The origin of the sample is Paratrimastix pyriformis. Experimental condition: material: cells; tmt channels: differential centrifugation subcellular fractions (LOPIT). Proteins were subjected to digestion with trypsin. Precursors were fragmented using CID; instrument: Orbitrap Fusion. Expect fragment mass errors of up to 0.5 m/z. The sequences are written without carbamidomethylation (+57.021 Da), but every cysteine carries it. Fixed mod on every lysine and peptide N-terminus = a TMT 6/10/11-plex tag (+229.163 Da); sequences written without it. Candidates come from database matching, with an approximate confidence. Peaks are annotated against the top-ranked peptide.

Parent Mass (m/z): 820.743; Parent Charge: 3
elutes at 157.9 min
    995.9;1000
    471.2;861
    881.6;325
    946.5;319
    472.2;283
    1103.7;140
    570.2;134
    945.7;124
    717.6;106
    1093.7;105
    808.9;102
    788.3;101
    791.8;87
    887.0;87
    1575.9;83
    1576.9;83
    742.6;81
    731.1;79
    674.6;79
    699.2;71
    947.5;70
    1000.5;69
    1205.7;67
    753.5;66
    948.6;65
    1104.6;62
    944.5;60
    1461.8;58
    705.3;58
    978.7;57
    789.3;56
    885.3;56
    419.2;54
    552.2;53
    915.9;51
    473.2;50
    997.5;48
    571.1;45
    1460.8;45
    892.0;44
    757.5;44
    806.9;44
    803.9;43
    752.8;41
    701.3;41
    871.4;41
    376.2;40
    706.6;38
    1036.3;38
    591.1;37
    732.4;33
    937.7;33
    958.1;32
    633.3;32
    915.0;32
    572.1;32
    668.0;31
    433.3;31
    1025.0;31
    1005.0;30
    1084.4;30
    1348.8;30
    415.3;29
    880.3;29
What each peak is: y4+ 471.2, y5+ +V 570.2, y6+ +E 699.2, y8+ +DW 1000.5, y13++ 757.5, b4+ 705.3, b8+ 1103.7, b11+ +DEL 1460.8, b11++ 731.1, b12+ +D 1575.9, b12++ 788.3, b13++ +W 881.6, b14++ +E 945.7, b15++ +V 995.9, y4+ M+1 472.2, y5+ M+1 571.1, b8+ M+1 1104.6, b12+ M+1 1576.9
Rank 1: MACLLEGVDELDWEVPAQR (99%)
Molecular formula: C104[13C]4H171N26[15N]O34S2
Calculated mass: 2459.2028 Da
Cleavages seen: 8 of 18
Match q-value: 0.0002